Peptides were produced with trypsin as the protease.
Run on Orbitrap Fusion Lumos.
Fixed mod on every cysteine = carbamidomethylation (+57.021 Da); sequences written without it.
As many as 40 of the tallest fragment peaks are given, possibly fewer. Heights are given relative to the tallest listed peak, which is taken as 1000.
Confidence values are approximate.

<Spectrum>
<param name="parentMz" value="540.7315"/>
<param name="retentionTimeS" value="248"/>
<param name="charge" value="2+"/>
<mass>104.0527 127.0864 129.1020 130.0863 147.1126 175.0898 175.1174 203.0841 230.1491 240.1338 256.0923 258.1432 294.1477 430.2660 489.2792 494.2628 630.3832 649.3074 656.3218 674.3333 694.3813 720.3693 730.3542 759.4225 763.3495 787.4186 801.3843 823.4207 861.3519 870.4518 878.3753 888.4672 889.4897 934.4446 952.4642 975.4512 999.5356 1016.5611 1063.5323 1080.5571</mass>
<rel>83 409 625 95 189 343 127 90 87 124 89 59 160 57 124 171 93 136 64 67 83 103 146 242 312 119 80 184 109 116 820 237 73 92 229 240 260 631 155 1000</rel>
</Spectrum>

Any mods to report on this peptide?
No.

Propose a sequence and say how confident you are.
AMDNCNSLR
How sure: 99%

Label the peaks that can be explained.
y1+ = 175.1174; y4+ = 489.2792; y5+ = 649.3074; y6+ = 763.3495; y7+ = 878.3753; b2+ = 203.0841; y7-NH3+ = 861.3519; a2+ = 175.0898; Imm-M = 104.0527